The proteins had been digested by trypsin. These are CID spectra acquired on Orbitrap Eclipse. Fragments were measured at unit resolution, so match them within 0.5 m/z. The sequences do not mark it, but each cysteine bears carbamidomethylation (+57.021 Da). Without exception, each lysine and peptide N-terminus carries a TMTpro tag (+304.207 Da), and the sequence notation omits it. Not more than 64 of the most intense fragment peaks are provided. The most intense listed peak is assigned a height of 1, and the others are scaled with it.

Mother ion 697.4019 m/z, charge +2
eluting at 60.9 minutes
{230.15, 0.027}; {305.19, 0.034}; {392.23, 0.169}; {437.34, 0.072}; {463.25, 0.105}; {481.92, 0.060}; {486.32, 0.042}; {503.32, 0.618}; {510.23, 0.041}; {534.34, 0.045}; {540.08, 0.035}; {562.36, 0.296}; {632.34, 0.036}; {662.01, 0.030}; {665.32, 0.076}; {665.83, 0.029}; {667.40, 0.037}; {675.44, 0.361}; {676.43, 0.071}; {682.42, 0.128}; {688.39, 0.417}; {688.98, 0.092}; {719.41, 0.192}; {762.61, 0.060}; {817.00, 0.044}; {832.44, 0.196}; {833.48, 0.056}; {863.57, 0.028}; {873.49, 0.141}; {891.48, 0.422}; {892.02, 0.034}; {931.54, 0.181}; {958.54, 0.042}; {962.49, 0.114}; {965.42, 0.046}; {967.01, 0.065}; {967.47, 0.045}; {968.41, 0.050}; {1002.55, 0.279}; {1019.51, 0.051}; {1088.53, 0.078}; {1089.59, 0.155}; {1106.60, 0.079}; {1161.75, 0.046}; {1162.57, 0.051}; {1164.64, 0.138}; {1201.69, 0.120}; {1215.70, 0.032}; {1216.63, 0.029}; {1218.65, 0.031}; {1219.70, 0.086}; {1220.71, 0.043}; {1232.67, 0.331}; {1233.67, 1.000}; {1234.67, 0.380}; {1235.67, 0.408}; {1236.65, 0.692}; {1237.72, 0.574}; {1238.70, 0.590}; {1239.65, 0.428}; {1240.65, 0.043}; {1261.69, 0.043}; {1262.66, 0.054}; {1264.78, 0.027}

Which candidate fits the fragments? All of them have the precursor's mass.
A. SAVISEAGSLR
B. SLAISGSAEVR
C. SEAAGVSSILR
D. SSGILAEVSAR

Pick A, SAVISEAGSLR. Matched b and y ion counts: 16 for A, 5 for B, 6 for C and 7 for D.

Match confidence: firm, 99%
Explained peaks: b1 at 392.23, b2 at 463.25, y5-NH3 at 486.32, y5 at 503.32, a3 at 534.34, b3 at 562.36, y6 at 632.34, b4 at 675.44, b4 13C at 676.43, p-H2O 2+ at 688.39, y7 at 719.41, b5 at 762.61, y8 at 832.44, y8 13C at 833.48, a6 at 863.57, b6-H2O at 873.49, b6 at 891.48, y9 at 931.54, b7 at 962.49, y10 at 1002.55, b8 at 1019.51, b9-H2O at 1088.53, b9-NH3 at 1089.59, b9 at 1106.60, b10-H2O at 1201.69, b10 at 1219.70, b10 13C at 1220.71